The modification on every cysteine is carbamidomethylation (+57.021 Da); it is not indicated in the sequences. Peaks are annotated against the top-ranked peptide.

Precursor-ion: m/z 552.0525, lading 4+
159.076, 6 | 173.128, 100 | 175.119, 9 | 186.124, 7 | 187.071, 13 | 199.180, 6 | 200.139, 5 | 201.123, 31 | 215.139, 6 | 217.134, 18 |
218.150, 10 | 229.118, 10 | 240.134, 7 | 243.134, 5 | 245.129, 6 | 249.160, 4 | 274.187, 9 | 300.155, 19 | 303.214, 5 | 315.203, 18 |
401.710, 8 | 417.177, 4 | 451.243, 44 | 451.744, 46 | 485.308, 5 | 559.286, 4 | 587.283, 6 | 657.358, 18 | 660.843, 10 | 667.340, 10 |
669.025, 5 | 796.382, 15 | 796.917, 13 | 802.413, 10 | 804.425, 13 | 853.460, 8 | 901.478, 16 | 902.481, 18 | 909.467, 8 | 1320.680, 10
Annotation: y1 +R (175.12), y2 +V (274.19), y5 +YTE (667.34), y6 +E (796.38), y7 +I (909.47), y11 (1320.68), y11++ (660.84), y14++ +SGK (796.92), y15++ +L (853.46), y18+++ +GEL (669.03), b2 +TV (201.12), b3-H2O (240.13), a2 (173.13), int(GE-CO) (159.08), int(GK) (186.12), int(GE) (187.07), int(EL-CO) (215.14), int(EV) (229.12), int(EL) (243.13), int(GEL) (300.16)
Best match: TVGELLSGKPADKIEYTEVR - highly likely, 90%
Modified residues: none | Molecular formula: C97H161N25O33 | Calculated monoisotopic mass: 2204.1689 Da | Error: +5.4 ppm | Bond coverage: 9 of 19 | Protein: Hydrogenase, Fe-only (Cthe_0342, A3DCA1) | Position in protein: 431-450 | Taxon: Acetivibrio thermocellus | Measured neutral mass: 2204.181 Da

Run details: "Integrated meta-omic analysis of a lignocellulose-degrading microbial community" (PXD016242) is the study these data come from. Experimental condition: organism: SEM1b microbial consortium (Ruminiclostridium thermocellum, Coprothermobacter proteolyticus, Methanothermobacter thermautotrophicus and others); material: cells from culture; medium: spruce cellulose medium; time: 23 h. The proteins had been digested by trypsin. Fragmentation by HCD; spectra measured on Q Exactive.